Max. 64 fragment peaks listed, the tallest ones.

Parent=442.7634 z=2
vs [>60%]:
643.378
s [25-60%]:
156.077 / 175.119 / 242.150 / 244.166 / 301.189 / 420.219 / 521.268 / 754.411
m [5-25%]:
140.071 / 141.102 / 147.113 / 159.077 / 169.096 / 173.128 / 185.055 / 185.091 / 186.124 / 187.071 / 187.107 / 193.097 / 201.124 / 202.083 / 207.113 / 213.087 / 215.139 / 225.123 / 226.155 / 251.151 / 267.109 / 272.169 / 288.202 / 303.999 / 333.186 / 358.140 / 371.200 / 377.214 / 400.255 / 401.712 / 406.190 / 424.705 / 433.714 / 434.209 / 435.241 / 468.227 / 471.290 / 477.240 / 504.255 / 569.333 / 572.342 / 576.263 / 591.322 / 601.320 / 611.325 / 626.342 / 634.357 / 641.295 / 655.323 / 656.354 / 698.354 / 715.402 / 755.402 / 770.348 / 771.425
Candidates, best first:
- LQATAVGPK: 0.99
PTMs: none | Theoretical neutral mass: 883.5127 Da | Explained intensity: 31% | Cleavages seen: 7 of 8 | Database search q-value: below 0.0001 | Species: Bos taurus | Neutral mass: 883.512 Da | Residues whose order the peaks leave open: L1-Q2
Fragment annotation: 147.113: y1, 225.123: b2-17, 226.155: y2-18, 242.150: b2, 244.166: y2, 301.189: y3, 377.214: y8-18^2, 400.255: y4, 471.290: y5, 572.342: y6, 643.378: y7, 754.411: y8-17

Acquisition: The sample derives from Bos taurus. The sample: material: testes parenchyma. Digestion: trypsin. MS instrument: Q Exactive | fragmentation: HCD.